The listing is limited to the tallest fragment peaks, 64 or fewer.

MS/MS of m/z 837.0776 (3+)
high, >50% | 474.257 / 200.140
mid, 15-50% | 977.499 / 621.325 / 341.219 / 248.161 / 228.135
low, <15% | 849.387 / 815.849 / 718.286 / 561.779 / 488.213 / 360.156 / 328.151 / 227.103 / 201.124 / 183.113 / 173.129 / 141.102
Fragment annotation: 200.14 a2, 227.10 int. PE, 228.14 b2, 248.16 y2, 328.15 int. PET, 341.22 b3, 360.16 int. PFD, 474.26 y4, 488.21 int. PFDQ, 621.33 y5, 977.50 y8
Potential peptides:
#1 NIIPFDQM(ox)TIDDLNEIFPETK (probable, 90%)
PTMs: oxidation on M8; Elemental formula: C112H173N25O38S; Calculated mass: 2508.2094 Da; Mass error: +0.6 ppm; Share of listed intensity explained: 88%; Cleavages seen: 6 of 20; Protein: ATP synthase peripheral stalk subunit d, mitochondrial (Atp5pd, Q9DCX2); Protein positions: 124-144; Order not fixed by the main ion series: N1-I2, P4-L13, N14-I16, P18-E19, T20-K21

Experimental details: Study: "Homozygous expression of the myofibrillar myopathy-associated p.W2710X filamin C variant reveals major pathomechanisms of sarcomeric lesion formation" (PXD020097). This one is from Mus musculus. Recorded for this sample: material: soleus muscle fiber sarcoplasm, laser-microdissected; extract: tryptic digest. Proteins were proteolysed with trypsin. Instrument of acquisition: Q Exactive.